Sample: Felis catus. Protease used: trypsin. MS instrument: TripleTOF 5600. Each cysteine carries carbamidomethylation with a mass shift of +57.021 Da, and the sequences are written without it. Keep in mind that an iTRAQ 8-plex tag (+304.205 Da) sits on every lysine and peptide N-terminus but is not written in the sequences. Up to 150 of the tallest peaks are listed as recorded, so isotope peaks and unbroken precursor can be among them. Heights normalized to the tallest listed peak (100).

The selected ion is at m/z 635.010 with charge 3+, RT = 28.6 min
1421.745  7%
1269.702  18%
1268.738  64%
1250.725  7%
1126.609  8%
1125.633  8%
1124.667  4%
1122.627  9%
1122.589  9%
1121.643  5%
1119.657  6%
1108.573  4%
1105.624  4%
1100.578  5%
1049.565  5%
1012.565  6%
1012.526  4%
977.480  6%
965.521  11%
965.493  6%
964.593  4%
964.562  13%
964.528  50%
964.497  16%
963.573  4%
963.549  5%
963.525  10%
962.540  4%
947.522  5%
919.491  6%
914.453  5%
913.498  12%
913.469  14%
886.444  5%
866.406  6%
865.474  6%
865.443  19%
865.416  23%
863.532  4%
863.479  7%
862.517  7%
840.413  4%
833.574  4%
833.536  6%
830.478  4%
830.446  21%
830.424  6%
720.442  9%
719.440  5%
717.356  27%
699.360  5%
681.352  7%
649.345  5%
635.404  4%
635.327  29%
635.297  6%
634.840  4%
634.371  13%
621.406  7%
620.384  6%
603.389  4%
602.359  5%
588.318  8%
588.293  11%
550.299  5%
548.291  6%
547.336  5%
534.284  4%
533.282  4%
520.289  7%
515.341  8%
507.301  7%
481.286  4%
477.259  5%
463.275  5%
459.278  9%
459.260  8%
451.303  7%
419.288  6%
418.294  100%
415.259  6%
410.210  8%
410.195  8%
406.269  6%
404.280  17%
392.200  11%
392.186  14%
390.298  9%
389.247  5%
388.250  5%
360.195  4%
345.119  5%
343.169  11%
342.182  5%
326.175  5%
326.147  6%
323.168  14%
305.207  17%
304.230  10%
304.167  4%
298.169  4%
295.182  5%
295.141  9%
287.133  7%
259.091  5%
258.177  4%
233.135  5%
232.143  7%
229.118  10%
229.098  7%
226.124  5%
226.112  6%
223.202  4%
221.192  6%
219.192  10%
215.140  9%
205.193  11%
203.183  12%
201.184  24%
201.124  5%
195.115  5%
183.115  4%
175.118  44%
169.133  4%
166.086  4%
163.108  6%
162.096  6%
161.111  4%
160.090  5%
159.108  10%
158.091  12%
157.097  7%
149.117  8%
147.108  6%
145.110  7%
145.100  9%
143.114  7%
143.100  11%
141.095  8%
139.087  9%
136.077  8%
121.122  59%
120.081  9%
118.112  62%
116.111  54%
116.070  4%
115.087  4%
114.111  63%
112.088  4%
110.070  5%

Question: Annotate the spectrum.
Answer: 112.09 is immonium R-17, 114.11 is reporter, 116.11 is reporter, 118.11 is reporter, 121.12 is reporter, 158.09 is y1-17, 175.12 is y1, 343.17 is y3-17, 360.20 is y3, 390.30 is a1, 418.29 is b1, 459.26 is y4, 515.34 is b2, 588.32 is y5, 717.36 is y6, 830.45 is y7, 913.47 is y8-64, 977.48 is y8, 1421.75 is y13-64

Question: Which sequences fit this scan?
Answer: LPPQSVM[Oxidation]IEEVNAR
Probability correct: 99%

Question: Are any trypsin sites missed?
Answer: None were missed.